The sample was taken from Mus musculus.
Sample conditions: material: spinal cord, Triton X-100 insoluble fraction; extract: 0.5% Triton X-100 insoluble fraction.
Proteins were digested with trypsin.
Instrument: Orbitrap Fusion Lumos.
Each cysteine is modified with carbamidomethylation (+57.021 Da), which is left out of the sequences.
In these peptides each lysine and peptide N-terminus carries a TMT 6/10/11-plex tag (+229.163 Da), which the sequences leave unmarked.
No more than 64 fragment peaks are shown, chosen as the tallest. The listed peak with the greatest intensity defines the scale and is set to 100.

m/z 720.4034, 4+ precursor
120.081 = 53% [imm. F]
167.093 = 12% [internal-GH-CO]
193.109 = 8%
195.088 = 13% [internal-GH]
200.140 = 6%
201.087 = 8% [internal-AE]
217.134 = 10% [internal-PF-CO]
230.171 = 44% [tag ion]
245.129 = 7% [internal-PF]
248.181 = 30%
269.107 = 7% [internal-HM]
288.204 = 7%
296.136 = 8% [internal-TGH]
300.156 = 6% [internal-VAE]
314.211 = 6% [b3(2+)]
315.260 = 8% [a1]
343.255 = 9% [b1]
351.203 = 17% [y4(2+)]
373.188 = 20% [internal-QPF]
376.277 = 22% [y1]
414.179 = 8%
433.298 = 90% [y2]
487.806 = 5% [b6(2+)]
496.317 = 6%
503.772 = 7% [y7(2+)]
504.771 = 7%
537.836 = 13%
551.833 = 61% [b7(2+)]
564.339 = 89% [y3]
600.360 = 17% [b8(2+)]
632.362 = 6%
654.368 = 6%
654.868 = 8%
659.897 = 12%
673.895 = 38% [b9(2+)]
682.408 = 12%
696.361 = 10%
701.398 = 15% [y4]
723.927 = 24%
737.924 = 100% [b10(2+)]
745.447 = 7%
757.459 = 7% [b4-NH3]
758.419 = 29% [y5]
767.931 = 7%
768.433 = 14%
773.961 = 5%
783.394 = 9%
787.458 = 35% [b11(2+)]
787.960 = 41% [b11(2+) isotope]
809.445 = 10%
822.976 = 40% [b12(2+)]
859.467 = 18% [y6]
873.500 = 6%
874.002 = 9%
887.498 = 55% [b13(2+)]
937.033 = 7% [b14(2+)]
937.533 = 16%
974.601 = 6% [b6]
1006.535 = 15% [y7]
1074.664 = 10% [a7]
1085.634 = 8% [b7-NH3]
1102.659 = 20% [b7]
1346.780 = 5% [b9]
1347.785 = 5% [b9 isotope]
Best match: IQRFLSQPFQVAEVFTGHMGK, probability 99%
Molecular formula: C127[13C]8H210N32[15N]2O33S | Calculated monoisotopic mass: 2877.5729 Da | Explained intensity: 80% | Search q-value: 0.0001 | Order not shown by the fragments: Q2-R3, F4-S6